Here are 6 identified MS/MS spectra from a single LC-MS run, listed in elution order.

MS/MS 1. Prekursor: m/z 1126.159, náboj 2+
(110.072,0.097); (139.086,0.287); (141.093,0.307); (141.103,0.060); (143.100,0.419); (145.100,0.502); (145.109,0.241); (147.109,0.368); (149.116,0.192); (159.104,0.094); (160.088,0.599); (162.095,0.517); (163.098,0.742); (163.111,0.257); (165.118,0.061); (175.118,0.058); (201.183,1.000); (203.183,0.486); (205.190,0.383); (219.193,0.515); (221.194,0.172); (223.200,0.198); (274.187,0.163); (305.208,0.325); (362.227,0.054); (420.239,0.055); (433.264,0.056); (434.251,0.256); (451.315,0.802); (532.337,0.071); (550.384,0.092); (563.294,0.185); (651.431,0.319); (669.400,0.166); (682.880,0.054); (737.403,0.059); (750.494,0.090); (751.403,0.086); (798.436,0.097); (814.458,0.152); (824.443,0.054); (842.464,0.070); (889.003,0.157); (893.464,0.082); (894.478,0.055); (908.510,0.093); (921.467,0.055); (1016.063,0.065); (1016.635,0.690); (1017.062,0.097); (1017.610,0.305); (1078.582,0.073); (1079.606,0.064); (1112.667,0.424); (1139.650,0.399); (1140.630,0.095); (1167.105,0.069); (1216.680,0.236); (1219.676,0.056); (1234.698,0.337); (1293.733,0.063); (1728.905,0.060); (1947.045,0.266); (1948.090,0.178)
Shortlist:
  (+304.21)-EESGK(+304.21)PGAHVTVK(+304.21), probability 99%
Modifications: an iTRAQ 8-plex tag on the N-terminus, an iTRAQ 8-plex tag on K5 and an iTRAQ 8-plex tag on K13; Calculated mass: 2250.3100 Da; Bond coverage: 9 of 12; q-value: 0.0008; Protein: Heterogeneous nuclear ribonucleoproteins A2/B1 (HNRNPA2B1, P22626); Residues: 100-112
Annotation: y(1) at 451.315, y(2) at 550.384, y(3) at 651.431, y(4) at 750.494, y(8) at 1112.667, b(1) at 434.251, b(2) at 563.294, b(5) at 1139.650, b(7) at 1293.733, b(8)++ at 682.880, b(9)++ at 751.403, b(6)-NH3 at 1219.676, b(11)-H2O++ at 842.464, imm H at 110.072, whole tag at 305.208

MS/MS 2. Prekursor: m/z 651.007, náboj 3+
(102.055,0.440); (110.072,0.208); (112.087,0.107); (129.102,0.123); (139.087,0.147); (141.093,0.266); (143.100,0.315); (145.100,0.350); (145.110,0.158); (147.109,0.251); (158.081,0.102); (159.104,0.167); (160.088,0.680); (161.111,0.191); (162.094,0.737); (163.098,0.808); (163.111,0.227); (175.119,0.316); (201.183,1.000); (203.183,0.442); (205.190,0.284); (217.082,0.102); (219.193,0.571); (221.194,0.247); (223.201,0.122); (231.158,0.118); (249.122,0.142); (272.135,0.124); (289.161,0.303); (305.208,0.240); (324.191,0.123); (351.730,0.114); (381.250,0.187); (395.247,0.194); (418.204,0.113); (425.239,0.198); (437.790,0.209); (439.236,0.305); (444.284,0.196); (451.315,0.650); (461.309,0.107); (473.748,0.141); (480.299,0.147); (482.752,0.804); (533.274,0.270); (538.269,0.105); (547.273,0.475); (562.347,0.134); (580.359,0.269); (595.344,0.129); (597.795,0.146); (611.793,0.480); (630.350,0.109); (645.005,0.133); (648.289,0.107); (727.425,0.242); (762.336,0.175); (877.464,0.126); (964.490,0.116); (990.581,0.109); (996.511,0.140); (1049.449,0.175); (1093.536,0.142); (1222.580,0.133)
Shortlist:
  (+304.21)-RLQSIGTENTEENR, probability 90%
Modifications: an iTRAQ 8-plex tag on the N-terminus; Calculated mass: 1950.0073 Da; Bond coverage: 10 of 13; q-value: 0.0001; Protein: Fructose-bisphosphate aldolase A (ALDOA, P04075); Residues: 43-56
Annotation: y(1) at 175.119, y(2) at 289.161, y(3) at 418.204, y(5) at 648.289, y(6) at 762.336, y(9) at 1049.449, b(1) at 461.309, b(1)++ at 231.158, b(3)++ at 351.730, b(4)++ at 395.247, b(6)++ at 480.299, b(8)++ at 595.344, y(2)-NH3 at 272.135, parent-H2O+++ at 645.005, imm E at 102.055, imm R-NH3 at 112.087
Probably mixed in: (+304.21)-RGETESEEFEK(+304.21), 3+, precursor 650.34. Ions: y(1) at 451.315, y(2) at 580.359, y(3) at 727.425, b(5) at 877.464, b(7) at 1093.536, b(8) at 1222.580

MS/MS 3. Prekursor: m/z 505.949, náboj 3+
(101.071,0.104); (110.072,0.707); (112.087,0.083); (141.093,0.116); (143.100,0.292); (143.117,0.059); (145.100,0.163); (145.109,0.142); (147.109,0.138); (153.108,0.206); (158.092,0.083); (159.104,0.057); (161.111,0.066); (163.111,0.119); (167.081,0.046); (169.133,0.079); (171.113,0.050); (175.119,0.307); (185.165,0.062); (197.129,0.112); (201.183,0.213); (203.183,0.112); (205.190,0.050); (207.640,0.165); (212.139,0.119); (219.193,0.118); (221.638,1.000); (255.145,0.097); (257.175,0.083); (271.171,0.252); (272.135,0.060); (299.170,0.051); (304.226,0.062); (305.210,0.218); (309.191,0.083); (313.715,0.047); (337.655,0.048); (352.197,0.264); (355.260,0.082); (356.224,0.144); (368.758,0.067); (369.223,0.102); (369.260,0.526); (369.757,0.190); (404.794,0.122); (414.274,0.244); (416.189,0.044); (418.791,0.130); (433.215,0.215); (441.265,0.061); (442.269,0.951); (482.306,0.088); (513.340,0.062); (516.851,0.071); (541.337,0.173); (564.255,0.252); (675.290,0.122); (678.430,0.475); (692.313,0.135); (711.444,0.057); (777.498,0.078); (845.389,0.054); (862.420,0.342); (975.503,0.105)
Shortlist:
  (+304.21)-HVIGLQMGSNR, probability 99%
Modifications: an iTRAQ 8-plex tag on the N-terminus; Calculated mass: 1514.8294 Da; Bond coverage: 8 of 10; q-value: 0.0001; Protein: Transgelin (TAGLN, Q01995); Residues: 173-183
Annotation: y(1) at 175.119, y(4) at 433.215, y(5) at 564.255, y(6) at 692.313, y(8) at 862.420, y(9) at 975.503, b(1) at 442.269, b(1)++ at 221.638, b(2) at 541.337, b(2)++ at 271.171, b(4) at 711.444, b(4)++ at 356.224, y(1)-NH3 at 158.092, y(2)-NH3 at 272.135, y(4)-NH3 at 416.189, y(6)-NH3 at 675.290, y(6)-H2O++ at 337.655, y(8)-NH3 at 845.389, a(1) at 414.274, a(2) at 513.340, internal-IG-CO at 143.117, internal-IG at 171.113, internal-GLQ at 299.170, imm Q at 101.071, imm H at 110.072, imm R-NH3 at 112.087, whole tag at 305.210
Probably mixed in: (+304.21)-K(+304.21)VPVIPPR, 3+, precursor 505.34. Ions: y(3) at 369.223, y(4) at 482.306, y(6) at 678.430, y(7) at 777.498

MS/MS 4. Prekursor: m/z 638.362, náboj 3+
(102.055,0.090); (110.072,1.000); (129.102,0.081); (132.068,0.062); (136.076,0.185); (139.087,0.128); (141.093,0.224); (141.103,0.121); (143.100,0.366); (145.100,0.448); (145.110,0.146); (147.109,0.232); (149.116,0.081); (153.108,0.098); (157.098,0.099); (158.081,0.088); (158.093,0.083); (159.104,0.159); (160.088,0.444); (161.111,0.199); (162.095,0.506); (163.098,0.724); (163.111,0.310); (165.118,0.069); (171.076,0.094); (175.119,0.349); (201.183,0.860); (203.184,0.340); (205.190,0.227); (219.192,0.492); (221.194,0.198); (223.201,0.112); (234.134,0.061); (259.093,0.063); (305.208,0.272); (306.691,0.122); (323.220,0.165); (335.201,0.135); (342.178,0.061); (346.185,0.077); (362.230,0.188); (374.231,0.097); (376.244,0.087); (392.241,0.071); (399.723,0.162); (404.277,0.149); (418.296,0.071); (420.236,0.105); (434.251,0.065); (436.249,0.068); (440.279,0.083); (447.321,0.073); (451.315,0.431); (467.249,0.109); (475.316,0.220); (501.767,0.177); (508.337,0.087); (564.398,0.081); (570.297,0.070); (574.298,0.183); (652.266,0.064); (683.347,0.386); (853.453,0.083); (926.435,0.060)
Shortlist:
  (+304.21)-DRDLEVDTTLK(+304.21), probability 90%
Modifications: an iTRAQ 8-plex tag on the N-terminus and an iTRAQ 8-plex tag on K11; Calculated mass: 1912.0727 Da; Bond coverage: 6 of 10; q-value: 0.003; Protein: Collagen alpha-1(I) chain (COL1A1, P02452); Residues: 1226-1236
Annotation: y(1) at 451.315, y(2) at 564.398, b(1) at 420.236, b(3)++ at 346.185, b(5)++ at 467.249, b(7)++ at 574.298, a(1) at 392.241, imm E at 102.055, whole tag at 305.208

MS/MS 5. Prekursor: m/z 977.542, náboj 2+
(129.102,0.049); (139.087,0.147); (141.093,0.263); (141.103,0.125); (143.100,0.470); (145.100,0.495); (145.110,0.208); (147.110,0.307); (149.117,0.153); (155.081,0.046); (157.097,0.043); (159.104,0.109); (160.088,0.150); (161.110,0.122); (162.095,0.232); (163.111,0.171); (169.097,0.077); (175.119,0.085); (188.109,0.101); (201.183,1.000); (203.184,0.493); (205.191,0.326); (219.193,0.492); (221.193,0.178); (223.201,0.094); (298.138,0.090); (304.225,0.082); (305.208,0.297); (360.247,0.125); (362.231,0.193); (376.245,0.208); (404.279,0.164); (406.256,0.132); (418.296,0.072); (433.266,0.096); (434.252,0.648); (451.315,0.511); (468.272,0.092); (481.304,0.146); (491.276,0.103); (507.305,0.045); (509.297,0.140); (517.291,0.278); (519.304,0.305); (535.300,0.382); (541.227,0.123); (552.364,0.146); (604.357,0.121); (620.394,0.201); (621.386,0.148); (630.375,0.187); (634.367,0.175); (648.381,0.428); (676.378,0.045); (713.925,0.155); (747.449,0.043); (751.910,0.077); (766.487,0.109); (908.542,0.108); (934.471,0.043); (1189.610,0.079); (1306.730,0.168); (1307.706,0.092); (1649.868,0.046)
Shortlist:
  (+304.21)-ETLPAEQDLTTK(+304.21), probability 90%
Modifications: an iTRAQ 8-plex tag on the N-terminus and an iTRAQ 8-plex tag on K12; Calculated mass: 1953.0880 Da; Bond coverage: 6 of 11; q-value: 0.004; Protein: Proteasome subunit alpha type-1 (PSMA1, P25786); Residues: 197-208
Annotation: y(1) at 451.315, y(2) at 552.364, y(4) at 766.487, b(1) at 434.252, b(2) at 535.300, b(3) at 648.381, y(11)-H2O++ at 751.910, b(2)-H2O at 517.291, b(3)-H2O at 630.375, a(1) at 406.256, a(2) at 507.305, a(3) at 620.394, internal-PAE at 298.138, whole tag at 305.208

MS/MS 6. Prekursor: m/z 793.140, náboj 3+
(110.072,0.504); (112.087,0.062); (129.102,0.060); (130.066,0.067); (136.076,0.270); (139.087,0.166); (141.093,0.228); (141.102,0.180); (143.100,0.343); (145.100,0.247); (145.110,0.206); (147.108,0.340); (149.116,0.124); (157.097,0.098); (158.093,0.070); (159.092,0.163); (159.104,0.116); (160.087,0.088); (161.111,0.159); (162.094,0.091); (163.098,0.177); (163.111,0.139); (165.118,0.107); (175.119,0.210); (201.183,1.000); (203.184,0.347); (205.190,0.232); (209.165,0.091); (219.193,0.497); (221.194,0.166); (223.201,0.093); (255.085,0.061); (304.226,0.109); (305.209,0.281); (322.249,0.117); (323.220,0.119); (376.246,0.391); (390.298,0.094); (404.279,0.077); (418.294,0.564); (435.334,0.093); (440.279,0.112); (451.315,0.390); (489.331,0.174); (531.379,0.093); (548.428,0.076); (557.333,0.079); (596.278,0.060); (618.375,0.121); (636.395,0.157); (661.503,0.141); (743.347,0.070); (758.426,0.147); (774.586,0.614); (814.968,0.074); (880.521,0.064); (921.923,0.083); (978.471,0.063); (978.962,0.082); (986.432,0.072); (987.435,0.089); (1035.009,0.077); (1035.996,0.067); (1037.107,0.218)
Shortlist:
  (+304.21)-ALESPERPFLAILGGAK(+304.21), probability 90%
Modifications: an iTRAQ 8-plex tag on the N-terminus and an iTRAQ 8-plex tag on K17; Calculated mass: 2376.3990 Da; Bond coverage: 7 of 16; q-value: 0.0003; Protein: Phosphoglycerate kinase 1 (PGK1, P00558); Residues: 200-216
Annotation: y(1) at 451.315, y(4) at 636.395, y(14)++ at 880.521, b(1) at 376.246, b(2) at 489.331, b(3) at 618.375, b(11)++ at 758.426, b(12)++ at 814.968, imm R-NH3 at 112.087, whole tag at 305.209

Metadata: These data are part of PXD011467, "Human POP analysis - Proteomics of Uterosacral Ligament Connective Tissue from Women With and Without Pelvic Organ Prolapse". Species of origin: Homo sapiens. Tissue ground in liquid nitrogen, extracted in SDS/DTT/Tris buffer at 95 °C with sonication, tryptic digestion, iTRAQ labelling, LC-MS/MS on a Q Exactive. Enzyme: trypsin. Instrument used: Q Exactive.